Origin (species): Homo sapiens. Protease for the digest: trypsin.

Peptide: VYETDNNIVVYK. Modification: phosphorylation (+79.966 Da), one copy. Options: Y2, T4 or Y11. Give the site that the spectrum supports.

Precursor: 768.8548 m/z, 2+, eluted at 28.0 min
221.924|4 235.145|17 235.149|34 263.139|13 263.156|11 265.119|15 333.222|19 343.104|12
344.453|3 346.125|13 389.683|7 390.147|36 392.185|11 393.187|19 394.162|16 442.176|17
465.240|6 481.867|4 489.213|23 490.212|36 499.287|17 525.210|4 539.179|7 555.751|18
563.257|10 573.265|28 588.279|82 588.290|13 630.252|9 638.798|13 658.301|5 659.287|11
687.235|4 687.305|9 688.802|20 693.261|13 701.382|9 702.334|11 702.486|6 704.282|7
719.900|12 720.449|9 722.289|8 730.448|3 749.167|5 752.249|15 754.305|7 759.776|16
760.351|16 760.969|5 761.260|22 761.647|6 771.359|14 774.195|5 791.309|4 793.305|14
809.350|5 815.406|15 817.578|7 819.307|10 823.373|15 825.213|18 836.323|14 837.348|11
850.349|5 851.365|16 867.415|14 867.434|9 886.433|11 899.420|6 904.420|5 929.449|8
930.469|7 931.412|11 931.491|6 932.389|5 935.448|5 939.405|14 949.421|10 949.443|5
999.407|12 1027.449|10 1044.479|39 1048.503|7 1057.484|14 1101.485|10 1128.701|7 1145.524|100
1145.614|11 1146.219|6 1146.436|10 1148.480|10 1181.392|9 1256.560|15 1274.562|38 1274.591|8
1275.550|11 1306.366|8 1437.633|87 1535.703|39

The location is Y11: VYETDNNIVVY[+79.9663]K. The ion evidence from y2 at 390.147, y4 at 588.279 and y8 at 1044.479 matches a modified Y11 and not a modification on T4. The signal assigned to y4 at 588.279, y8 at 1044.479 and y9 at 1145.524 is compatible with Y11 and not with Y2.

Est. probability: 99%
Annotation: 235.15 is a2 | 263.14 is b2 | 343.10 is int(VY[+79.9663]) | 346.13 is int(ETD) | 390.15 is y2 | 392.19 is b3 | 394.16 is int(YET) | 442.18 is int(VVY[+79.9663]) | 489.21 is y3 | 573.27 is y9²⁺ | 588.28 is y4 | 704.28 is b6-H2O | 722.29 is b6 | 760.35 is prec-NH3²⁺ | 815.41 is y6 | 819.31 is b7-NH3 | 929.45 is y7 | 931.41 is b8-H2O | 932.39 is b8-NH3 | 949.42 is b8 | 1027.45 is y8-NH3 | 1044.48 is y8 | 1048.50 is b9 | 1145.52 is y9 | 1256.56 is y10-H2O | 1274.56 is y10 | 1437.63 is y11